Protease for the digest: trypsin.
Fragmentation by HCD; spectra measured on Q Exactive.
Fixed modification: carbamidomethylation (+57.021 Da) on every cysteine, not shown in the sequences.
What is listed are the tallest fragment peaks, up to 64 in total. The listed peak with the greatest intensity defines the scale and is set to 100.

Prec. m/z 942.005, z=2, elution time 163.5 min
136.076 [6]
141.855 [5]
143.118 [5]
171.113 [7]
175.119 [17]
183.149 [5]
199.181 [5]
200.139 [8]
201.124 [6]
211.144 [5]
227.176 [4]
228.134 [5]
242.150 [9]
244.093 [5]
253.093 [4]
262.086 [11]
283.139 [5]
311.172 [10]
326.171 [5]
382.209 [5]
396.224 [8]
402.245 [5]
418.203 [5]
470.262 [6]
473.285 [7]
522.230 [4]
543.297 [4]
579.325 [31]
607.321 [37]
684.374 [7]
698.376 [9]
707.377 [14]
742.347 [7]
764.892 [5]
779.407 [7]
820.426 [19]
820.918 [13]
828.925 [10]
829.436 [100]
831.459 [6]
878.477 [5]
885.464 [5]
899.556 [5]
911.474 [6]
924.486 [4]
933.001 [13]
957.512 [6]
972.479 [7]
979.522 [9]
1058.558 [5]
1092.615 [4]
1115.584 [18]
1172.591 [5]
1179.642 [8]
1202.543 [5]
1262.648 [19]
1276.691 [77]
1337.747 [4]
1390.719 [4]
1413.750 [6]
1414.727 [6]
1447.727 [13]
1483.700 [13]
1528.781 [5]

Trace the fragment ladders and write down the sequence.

A neutral mass of 1881.995 Da follows from the precursor at m/z 942.005 with charge 2+.

From the C-terminus, the y series, with water plus one proton (19.018) as its origin:
y1 175.119: +156.101 = R
y 418.203: +243.084 = a gap (could be D + Q, or E + N, or G + W, in either order)
y 779.407: +361.204 = an unread stretch
y 878.477: +99.070 = V
y 979.522: +101.045 = T
y 1092.615: +113.093 = L/I
y 1179.642: +87.027 = S
y 1276.691: +97.049 = P
y 1413.750: +137.059 = H
y 1528.781: +115.031 = D
What remains between the final y ion and the whole peptide (MH+)? 354.22 = an unread stretch

b series, read from the N-terminus, beginning at a proton (1.007):
b2 227.176: +226.169 = maybe L/I + L/I
b4 470.262: +243.086 = a gap (could be D + Q, or E + N, or G + W, in either order)
b5 607.321: +137.059 = H

b 227.176 plus y 1528.781 differs from the neutral mass plus two protons by 128.05 = Q

That gives <gap 226.169>QDHPSLTV<gap 361.204><gap 243.084>R; these steps do not settle the rest. L = Leu or Ile.

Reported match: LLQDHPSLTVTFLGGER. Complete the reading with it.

LL weighs 226.168, for the gap of 226.169.
TFL weighs 361.200, for the gap of 361.204.
GGE weighs 243.086, for the gap of 243.084.
Its calculated mass is 1881.995 Da, and the precursor gives 1881.995.

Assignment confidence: high
Fragment matches: 175.119 y1; 418.203 y4; 779.407 y7; 878.477 y8; 979.522 y9; 1092.615 y10; 1179.642 y11; 1276.691 y12; 1413.750 y13; 707.377 y13(2+); 1528.781 y14; 764.892 y14(2+); 828.925 y15(2+); 885.464 y16(2+); 227.176 b2; 470.262 b4; 607.321 b5; 698.376 y13-H2O(2+); 199.181 a2; 579.325 a5; 933.001 parent-H2O(2+); 228.134 int(LGG); 244.093 int(GGE)